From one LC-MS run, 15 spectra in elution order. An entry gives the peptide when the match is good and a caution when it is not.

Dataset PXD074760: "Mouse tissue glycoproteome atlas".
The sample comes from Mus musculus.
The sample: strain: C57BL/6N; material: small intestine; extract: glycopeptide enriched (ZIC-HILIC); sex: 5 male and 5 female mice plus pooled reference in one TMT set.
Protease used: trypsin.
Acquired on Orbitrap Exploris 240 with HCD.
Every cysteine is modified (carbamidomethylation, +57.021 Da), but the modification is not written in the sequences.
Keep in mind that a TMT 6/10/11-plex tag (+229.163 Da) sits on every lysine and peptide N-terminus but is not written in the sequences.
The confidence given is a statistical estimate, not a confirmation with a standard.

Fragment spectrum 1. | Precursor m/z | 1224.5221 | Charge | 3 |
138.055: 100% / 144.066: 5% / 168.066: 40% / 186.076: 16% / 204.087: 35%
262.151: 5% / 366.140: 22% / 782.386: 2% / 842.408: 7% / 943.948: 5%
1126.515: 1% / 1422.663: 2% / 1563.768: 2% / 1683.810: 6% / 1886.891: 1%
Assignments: -
Top hit: unknown

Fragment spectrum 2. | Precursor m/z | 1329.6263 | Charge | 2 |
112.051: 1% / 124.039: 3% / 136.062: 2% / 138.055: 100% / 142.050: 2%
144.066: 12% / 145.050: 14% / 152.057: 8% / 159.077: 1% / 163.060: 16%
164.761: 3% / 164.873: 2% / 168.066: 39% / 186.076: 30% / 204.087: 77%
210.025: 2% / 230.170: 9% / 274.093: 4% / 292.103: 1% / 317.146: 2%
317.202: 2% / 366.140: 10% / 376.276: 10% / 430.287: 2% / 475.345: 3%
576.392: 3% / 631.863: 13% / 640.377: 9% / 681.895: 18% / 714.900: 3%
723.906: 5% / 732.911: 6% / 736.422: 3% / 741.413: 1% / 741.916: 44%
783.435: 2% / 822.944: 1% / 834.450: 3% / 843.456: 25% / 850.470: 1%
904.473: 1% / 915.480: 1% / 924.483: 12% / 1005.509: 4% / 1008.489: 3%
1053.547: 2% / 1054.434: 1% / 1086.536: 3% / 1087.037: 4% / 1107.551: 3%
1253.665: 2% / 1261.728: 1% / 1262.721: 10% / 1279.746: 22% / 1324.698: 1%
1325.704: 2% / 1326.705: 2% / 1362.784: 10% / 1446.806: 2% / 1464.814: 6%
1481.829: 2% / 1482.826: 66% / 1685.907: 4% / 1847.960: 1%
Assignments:
376.28 y1+
475.35 y2+
576.39 y3+
736.42 y4+
850.47 y5+
317.20 b1+
430.29 b2+
904.47 b6+
138.06 HexNAc fragment
144.07 HexNAc fragment
168.07 HexNAc-2H2O
186.08 HexNAc-H2O
204.09 HexNAc
366.14 HexHexNAc
640.38 Y0++
741.92 Y1++
843.46 Y2++
924.48 Y3++
1005.51 Y4++
1086.54 Y5++
1279.75 Y0+
1482.83 Y1+
1685.91 Y2+
1847.96 Y3+
230.17 whole tag
1087.04 Y5++ iso1
Top hit: SLNCTVK plus an N-glycan near 1379 Da; its composition is open (prob. 90%)

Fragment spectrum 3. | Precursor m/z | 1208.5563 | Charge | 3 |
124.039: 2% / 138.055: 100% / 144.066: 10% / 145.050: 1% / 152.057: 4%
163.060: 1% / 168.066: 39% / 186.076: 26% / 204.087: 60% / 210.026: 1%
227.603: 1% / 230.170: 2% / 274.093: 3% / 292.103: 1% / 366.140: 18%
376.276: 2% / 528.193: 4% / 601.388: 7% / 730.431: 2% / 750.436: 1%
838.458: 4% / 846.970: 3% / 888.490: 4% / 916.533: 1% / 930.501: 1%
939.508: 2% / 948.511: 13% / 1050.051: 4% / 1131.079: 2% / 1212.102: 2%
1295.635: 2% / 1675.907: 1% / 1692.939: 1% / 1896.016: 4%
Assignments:
376.28 y1+
601.39 y3+
730.43 y4+
916.53 y6+
138.06 HexNAc fragment
144.07 HexNAc fragment
168.07 HexNAc-2H2O
186.08 HexNAc-H2O
204.09 HexNAc
366.14 HexHexNAc
528.19 Hex2HexNAc
846.97 Y0++
948.51 Y1++
1050.05 Y2++
1131.08 Y3++
1212.10 Y4++
1692.94 Y0+
1896.02 Y1+
230.17 whole tag
Top hit: FANNTSVEPQK carrying about 1931 Da of N-glycan of unsettled composition (prob. 90%)

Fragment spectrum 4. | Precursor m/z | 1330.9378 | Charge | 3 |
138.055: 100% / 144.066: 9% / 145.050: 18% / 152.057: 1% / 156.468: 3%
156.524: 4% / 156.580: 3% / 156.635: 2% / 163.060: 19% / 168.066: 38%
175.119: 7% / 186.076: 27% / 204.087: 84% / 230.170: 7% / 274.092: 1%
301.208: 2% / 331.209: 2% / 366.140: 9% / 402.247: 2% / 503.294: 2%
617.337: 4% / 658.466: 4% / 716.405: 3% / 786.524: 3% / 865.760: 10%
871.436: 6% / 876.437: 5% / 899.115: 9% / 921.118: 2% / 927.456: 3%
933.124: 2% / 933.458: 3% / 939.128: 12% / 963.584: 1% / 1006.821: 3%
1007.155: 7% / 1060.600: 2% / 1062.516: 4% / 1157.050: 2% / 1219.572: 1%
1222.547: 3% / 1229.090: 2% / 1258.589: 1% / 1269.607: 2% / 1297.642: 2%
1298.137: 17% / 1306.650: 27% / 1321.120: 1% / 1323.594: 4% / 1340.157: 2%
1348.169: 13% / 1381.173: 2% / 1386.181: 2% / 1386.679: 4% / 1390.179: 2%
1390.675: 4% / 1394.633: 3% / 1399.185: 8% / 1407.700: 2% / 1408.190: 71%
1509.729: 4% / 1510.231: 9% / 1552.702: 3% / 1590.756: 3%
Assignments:
175.12 y1+
331.21 y3+
402.25 y4+
503.29 y5+
617.34 y6+
716.41 y7+
876.44 y8+
1062.52 y9+
1222.55 y10+
1323.59 y11+
1394.63 y12+
1552.70 y14+
301.21 b1+
658.47 b2+
786.52 b3+
1060.60 b5+
138.06 HexNAc fragment
144.07 HexNAc fragment
168.07 HexNAc-2H2O
186.08 HexNAc-H2O
204.09 HexNAc
366.14 HexHexNAc
871.44 Y0+++
939.13 Y1+++
1006.82 Y2+++
1306.65 Y0++
1408.19 Y1++
1509.73 Y2++
1590.76 Y3++
230.17 whole tag
1007.16 Y2+++ iso1
1510.23 Y2++ iso1
Top hit: AKQCNGTATCWCVNTAGVR with an N-glycan of about 1379 Da, composition not settled (prob. 90%)

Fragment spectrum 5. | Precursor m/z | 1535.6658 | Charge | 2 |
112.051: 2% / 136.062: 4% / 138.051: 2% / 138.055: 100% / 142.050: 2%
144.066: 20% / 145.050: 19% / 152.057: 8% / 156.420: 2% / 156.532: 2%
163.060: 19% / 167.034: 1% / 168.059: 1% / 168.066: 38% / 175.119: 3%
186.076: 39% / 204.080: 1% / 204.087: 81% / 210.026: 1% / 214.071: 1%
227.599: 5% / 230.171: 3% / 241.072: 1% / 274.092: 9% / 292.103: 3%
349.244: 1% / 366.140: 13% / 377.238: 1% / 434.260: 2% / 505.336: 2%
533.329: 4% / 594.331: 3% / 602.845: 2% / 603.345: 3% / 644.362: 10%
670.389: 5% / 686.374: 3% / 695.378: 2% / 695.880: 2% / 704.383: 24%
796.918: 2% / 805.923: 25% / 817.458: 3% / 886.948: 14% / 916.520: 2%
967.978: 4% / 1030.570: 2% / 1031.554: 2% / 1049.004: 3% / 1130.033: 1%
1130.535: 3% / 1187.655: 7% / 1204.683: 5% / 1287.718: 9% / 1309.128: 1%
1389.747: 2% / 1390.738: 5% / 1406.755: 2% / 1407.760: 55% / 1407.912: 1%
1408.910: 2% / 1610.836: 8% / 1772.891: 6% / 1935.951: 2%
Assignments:
175.12 y1+
377.24 b1+
434.26 b2+
533.33 b3+
670.39 b4+
817.46 b5+
916.52 b6+
1030.57 b7+
349.24 a1+
505.34 a3+
138.06 HexNAc fragment
144.07 HexNAc fragment
168.07 HexNAc-2H2O
186.08 HexNAc-H2O
204.09 HexNAc
366.14 HexHexNAc
602.85 Y0++
704.38 Y1++
805.92 Y2++
886.95 Y3++
967.98 Y4++
1049.00 Y5++
1204.68 Y0+
1407.76 Y1+
1610.84 Y2+
1772.89 Y3+
230.17 whole tag
603.35 Y0++ iso1
Top hit: FGVHFVNR carrying about 1865 Da of N-glycan of unsettled composition, taking the precursor as the M+1 isotope peak (prob. 90%)

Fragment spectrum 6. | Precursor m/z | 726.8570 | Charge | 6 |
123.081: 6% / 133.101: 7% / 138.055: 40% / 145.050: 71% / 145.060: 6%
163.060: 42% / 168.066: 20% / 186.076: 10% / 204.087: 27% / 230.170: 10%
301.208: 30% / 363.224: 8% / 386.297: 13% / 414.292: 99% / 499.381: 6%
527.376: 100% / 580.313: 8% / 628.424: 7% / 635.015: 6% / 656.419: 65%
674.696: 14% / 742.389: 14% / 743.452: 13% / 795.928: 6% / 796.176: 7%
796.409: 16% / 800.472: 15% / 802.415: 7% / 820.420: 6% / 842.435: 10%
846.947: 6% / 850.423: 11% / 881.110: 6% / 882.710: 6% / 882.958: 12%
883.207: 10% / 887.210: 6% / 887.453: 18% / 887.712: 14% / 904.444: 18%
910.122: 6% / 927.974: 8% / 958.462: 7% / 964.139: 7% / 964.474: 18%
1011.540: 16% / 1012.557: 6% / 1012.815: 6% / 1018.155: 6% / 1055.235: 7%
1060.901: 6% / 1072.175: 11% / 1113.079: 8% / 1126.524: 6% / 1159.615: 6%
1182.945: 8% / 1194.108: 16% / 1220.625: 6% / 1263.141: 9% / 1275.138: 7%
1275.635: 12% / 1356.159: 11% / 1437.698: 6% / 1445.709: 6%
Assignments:
301.21 b1+
414.29 b2+
527.38 b3+
656.42 b4+
743.45 b5+
800.47 b6+
1159.62 b10+
386.30 a2+
499.38 a3+
628.42 a4+
138.06 HexNAc fragment
168.07 HexNAc-2H2O
186.08 HexNAc-H2O
204.09 HexNAc
795.93 Y1++++
887.21 Y3++++
1060.90 Y1+++
145.06 internal-SG
230.17 whole tag
796.18 Y1++++ iso1
887.45 Y3++++ iso1
Top hit: AILESGSSNAPWAVKHPEEARN(HexNAc2Hex6)R (prob. 90%)
Modified residues: an N-glycan of composition HexNAc2Hex6 on N22
Precursor mass error: +6.7 ppm
Residues the ladder does not order: S7-A10, P11-R23

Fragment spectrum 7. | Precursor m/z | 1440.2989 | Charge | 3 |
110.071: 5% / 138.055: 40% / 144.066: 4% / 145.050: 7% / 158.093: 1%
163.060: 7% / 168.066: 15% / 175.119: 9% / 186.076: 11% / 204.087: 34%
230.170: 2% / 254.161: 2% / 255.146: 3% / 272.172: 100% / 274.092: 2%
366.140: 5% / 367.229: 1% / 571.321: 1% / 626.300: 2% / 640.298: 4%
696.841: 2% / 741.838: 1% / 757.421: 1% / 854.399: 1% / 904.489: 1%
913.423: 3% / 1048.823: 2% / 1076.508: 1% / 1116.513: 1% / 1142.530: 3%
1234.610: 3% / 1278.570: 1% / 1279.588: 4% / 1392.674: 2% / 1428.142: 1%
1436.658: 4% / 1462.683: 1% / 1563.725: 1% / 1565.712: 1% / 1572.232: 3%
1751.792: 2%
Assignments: -
Top hit: none found

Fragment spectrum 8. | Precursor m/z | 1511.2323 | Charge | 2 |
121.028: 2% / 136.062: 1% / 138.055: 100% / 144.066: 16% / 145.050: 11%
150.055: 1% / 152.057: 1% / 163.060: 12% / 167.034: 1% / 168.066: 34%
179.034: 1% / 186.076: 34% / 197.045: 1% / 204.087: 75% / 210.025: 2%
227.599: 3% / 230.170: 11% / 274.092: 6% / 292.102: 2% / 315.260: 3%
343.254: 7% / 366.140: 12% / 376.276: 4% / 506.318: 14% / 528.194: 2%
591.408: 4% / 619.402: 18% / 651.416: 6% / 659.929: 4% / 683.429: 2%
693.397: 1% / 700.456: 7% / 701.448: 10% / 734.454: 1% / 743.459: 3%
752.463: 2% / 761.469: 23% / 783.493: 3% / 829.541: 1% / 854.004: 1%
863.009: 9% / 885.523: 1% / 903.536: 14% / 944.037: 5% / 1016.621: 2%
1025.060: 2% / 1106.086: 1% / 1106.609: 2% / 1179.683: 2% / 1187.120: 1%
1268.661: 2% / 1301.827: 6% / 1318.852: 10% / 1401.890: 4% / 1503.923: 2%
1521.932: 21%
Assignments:
376.28 y1+
700.46 y4+
343.25 b1+
506.32 b2+
619.40 b3+
829.54 b5+
683.43 y4-NH3+
315.26 a1+
591.41 a3+
138.06 HexNAc fragment
144.07 HexNAc fragment
168.07 HexNAc-2H2O
186.08 HexNAc-H2O
204.09 HexNAc
366.14 HexHexNAc
528.19 Hex2HexNAc
659.93 Y0++
761.47 Y1++
863.01 Y2++
944.04 Y3++
1025.06 Y4++
1106.09 Y5++
1318.85 Y0+
1521.93 Y1+
230.17 whole tag
Top hit: IYIPLNK carrying about 1703 Da of N-glycan of unsettled composition (prob. 90%)

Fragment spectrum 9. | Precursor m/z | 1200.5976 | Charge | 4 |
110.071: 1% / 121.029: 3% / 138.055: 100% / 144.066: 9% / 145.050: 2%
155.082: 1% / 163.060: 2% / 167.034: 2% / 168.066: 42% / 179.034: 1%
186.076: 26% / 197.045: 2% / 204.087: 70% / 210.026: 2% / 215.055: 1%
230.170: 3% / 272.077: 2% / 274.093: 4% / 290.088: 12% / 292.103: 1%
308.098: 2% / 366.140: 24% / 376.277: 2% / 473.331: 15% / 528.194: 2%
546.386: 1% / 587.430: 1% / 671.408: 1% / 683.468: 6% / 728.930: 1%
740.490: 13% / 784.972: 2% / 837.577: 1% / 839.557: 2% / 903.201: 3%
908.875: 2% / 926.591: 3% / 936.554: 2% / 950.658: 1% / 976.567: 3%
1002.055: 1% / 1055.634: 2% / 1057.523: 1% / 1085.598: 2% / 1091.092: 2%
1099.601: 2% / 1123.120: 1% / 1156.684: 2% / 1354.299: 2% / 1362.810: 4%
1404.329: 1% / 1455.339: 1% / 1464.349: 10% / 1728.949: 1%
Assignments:
376.28 y1+
473.33 y2+
683.47 y4+
740.49 y5+
839.56 y6+
926.59 y7+
1055.63 y8+
1156.68 y9+
587.43 b1+
837.58 b3+
950.66 b4+
671.41 b7++
784.97 b9++
138.06 HexNAc fragment
144.07 HexNAc fragment
168.07 HexNAc-2H2O
186.08 HexNAc-H2O
204.09 HexNAc
290.09 NeuGc-H2O
308.10 NeuGc
366.14 HexHexNAc
528.19 Hex2HexNAc
908.88 Y0+++
976.57 Y1+++
1362.81 Y0++
1464.35 Y1++
155.08 internal-GP
110.07 Imm-H
230.17 whole tag
Top hit: KLHINYNNLTESVGPLPK carrying about 2075 Da of N-glycan of unsettled composition (prob. 90%)

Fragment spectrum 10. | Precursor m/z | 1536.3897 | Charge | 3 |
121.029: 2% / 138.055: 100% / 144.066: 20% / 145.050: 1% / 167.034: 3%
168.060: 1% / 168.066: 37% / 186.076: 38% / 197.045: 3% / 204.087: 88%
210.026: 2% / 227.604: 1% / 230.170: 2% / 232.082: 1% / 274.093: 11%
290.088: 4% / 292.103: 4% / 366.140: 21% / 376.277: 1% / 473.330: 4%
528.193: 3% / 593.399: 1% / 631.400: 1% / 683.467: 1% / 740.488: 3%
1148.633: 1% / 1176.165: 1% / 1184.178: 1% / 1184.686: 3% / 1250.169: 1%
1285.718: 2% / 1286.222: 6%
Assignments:
376.28 y1+
473.33 y2+
683.47 y4+
740.49 y5+
593.40 b3+
138.06 HexNAc fragment
144.07 HexNAc fragment
168.07 HexNAc-2H2O
186.08 HexNAc-H2O
204.09 HexNAc
274.09 NeuAc-H2O
292.10 NeuAc
366.14 HexHexNAc
528.19 Hex2HexNAc
1184.18 Y0++
1285.72 Y1++
230.17 whole tag
1184.69 Y0++ iso1
1286.22 Y1++ iso1
Top hit: LHINYNN(HexNAc4Hex7NeuAc1)LTESVGPLPK via the M+2 peak (prob. 90%)
Modified residues: an N-glycan of composition HexNAc4Hex7NeuAc1 on N7
Residues the ladder does not order: L1-I3, N4-V12, P14-L15

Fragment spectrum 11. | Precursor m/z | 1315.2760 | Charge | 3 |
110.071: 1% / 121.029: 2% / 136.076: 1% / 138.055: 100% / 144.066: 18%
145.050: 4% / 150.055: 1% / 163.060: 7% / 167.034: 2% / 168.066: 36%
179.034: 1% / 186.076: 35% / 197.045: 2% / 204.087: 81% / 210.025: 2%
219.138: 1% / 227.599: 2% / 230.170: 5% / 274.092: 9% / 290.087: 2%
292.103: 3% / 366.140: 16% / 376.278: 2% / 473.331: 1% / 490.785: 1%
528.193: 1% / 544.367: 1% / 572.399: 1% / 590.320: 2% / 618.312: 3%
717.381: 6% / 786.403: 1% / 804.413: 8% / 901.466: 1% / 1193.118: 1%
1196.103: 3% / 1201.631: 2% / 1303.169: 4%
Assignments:
572.40 y3+
618.31 b3+
717.38 b4+
804.41 b5+
901.47 b6+
786.40 b5-H2O+
590.32 a3+
138.06 HexNAc fragment
144.07 HexNAc fragment
168.07 HexNAc-2H2O
186.08 HexNAc-H2O
204.09 HexNAc
366.14 HexHexNAc
528.19 Hex2HexNAc
1201.63 Y0++
1303.17 Y1++
136.08 Imm-Y
230.17 whole tag
Top hit: DCLVSPPFSYNGTYKPV with an N-glycan of about 1541 Da, composition not settled, taking the precursor as the M+1 isotope peak (prob. 90%)

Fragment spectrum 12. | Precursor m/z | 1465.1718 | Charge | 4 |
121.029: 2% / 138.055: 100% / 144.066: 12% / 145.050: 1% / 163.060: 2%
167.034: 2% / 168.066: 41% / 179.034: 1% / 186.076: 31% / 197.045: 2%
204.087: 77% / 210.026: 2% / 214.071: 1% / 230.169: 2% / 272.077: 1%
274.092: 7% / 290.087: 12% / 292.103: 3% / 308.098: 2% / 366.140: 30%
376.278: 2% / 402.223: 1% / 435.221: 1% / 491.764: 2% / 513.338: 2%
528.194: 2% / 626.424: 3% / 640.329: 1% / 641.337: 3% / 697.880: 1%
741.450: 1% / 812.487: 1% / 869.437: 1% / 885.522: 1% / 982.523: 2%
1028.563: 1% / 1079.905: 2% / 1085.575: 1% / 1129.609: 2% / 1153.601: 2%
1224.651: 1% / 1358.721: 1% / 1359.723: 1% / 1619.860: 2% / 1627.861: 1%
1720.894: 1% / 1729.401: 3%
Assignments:
376.28 y1+
513.34 y2+
626.42 y3+
741.45 y4+
812.49 y5+
1028.56 y7+
1129.61 y8+
1358.72 y10+
402.22 b2+
640.33 b4+
869.44 b6+
435.22 b6++
982.52 b7+
491.76 b7++
1224.65 b9+
641.34 b10++
697.88 b11++
138.06 HexNAc fragment
144.07 HexNAc fragment
168.07 HexNAc-2H2O
186.08 HexNAc-H2O
204.09 HexNAc
274.09 NeuAc-H2O
292.10 NeuAc
366.14 HexHexNAc
528.19 Hex2HexNAc
1085.58 Y0+++
1627.86 Y0++
1729.40 Y1++
230.17 whole tag
1359.72 y10+ iso1
Top hit: GDTHTQILEGLQFNLTQTSEADIHK plus an N-glycan near 2603 Da; its composition is open (prob. 90%)

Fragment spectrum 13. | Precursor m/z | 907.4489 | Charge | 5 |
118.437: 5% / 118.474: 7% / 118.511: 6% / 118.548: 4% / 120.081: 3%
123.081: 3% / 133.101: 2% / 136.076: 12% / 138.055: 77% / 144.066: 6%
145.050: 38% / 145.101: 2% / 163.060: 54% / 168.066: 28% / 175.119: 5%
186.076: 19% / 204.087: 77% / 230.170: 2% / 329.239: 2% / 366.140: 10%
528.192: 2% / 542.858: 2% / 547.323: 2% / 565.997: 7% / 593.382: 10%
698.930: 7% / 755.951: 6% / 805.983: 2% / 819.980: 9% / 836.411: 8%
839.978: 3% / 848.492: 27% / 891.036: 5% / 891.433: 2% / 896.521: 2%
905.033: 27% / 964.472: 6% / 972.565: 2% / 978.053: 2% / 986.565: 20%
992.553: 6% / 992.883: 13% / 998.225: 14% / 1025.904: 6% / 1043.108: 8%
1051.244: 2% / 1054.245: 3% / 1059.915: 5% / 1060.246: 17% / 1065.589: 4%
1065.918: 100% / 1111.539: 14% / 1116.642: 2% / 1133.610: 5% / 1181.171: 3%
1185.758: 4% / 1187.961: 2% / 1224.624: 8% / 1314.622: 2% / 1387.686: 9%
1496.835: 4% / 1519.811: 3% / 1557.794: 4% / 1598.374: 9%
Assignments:
175.12 y1+
329.24 b1+
542.86 b7++
1185.76 b8+
593.38 b8++
698.93 b10++
755.95 b11++
819.98 b12++
848.49 b13++
905.03 b14++
986.57 b15++
1043.11 b16++
1116.64 b17++
891.43 y8-NH3+
839.98 b13-NH3++
896.52 b14-NH3++
978.05 b15-NH3++
138.06 HexNAc fragment
144.07 HexNAc fragment
168.07 HexNAc-2H2O
186.08 HexNAc-H2O
204.09 HexNAc
366.14 HexHexNAc
528.19 Hex2HexNAc
998.23 Y0+++
1065.92 Y1+++
1133.61 Y2+++
1496.84 Y0++
1598.37 Y1++
120.08 Imm-F
136.08 Imm-Y
230.17 whole tag
Top hit: VILRPYLTPNNQGLYIFQGN(HexNAc2Hex7)STVR (prob. 90%)
Modified residues: an N-glycan of composition HexNAc2Hex7 on N20
Precursor mass error: +6.6 ppm
Residues the ladder does not order: I2-L7, P9-N10, Q18-V23

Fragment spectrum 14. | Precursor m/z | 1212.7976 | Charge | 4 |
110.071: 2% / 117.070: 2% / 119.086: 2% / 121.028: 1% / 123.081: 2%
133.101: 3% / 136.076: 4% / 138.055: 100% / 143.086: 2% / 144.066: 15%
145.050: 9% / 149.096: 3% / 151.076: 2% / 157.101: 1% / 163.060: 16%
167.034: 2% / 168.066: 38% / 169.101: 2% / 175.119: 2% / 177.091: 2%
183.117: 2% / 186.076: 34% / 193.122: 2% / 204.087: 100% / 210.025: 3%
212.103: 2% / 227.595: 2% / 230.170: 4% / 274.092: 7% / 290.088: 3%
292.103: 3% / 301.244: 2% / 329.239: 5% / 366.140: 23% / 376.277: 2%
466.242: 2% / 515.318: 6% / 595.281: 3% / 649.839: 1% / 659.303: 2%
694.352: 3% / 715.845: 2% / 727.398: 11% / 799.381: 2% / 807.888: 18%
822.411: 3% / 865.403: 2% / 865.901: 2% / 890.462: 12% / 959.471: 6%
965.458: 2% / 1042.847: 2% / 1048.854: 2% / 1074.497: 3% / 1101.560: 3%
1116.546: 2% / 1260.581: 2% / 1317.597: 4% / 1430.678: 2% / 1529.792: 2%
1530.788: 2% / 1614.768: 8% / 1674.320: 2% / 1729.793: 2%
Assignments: -
Top hit: not identified

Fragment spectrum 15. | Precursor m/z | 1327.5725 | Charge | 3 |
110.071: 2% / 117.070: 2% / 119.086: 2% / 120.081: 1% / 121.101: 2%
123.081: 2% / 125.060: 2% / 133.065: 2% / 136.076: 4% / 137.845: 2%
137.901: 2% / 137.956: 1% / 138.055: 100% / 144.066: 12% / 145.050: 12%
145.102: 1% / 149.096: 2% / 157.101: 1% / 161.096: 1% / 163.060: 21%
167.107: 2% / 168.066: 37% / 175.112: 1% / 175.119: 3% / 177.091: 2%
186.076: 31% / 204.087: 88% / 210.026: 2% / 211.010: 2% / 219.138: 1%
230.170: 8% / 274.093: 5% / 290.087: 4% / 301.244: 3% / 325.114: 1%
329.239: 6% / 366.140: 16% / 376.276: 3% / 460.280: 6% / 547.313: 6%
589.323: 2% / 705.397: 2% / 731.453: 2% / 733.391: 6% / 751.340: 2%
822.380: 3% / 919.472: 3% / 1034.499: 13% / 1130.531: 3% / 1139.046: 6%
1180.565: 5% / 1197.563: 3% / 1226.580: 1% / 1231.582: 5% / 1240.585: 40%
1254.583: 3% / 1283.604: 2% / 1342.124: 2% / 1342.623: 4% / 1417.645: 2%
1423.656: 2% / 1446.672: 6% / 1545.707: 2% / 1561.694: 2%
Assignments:
175.12 y1+
329.24 b1+
460.28 b2+
547.31 b3+
733.39 b4+
919.47 b5+
1034.50 b6+
1197.56 b7+
1254.58 b8+
1417.65 b9+
1545.71 b10+
301.24 a1+
705.40 a4+
138.06 HexNAc fragment
144.07 HexNAc fragment
168.07 HexNAc-2H2O
186.08 HexNAc-H2O
204.09 HexNAc
366.14 HexHexNAc
1139.05 Y0++
1240.59 Y1++
1342.12 Y2++
136.08 Imm-Y
230.17 whole tag
1342.62 Y2++ iso1
Top hit: VMSWWDYGYQIAGMANR, glycosylated (about 1703 Da of glycan, composition uncertain), taking the precursor as the M+1 isotope peak (prob. 90%)